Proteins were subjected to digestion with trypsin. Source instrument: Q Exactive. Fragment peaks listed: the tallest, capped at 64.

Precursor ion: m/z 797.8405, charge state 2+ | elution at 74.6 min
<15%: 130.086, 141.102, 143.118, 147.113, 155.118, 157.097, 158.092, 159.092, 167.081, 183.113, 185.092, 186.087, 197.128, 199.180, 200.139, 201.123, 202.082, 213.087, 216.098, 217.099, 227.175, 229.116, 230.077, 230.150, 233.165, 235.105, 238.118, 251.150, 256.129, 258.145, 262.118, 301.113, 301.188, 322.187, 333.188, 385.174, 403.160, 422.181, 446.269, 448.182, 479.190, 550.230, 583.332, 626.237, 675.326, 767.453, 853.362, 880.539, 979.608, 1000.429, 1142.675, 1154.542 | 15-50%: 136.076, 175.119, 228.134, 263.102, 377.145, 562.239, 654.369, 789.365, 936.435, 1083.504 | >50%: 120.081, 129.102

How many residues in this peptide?
Residues: 13.

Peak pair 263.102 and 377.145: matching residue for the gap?
The observed gap, 114.043, agrees with the residue mass of asparagine (N), 114.043.

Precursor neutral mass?
1593.666 Da, i.e. (m/z − 1.00728) × 2.

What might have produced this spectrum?
FDNAFFNLGM[Oxidation]SC[Carbamidomethyl]R [secure, 99%]

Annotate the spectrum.
120.081	immonium F
158.092	y1-NH3
175.119	y1
235.105	a2
263.102	b2
301.113	int DNA
377.145	b3
422.181	y3
448.182	b4
562.239	y5-CH4SO
626.237	y5
675.326	y6-CH4SO
789.365	y7-CH4SO
853.362	y7
936.435	y8-CH4SO
1000.429	y8
1083.504	y9-CH4SO
1154.542	y10-CH4SO

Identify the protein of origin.
TPR domain protein (TDE_1127, Q73NM5), residues 406 to 418.

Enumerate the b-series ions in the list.
b2, b3 and b4.

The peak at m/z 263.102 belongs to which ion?
mz=263.102; ion=b2; description=the first 2 residues (FD), charge 1+

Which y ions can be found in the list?
y1, y3, y5, y7 and y8.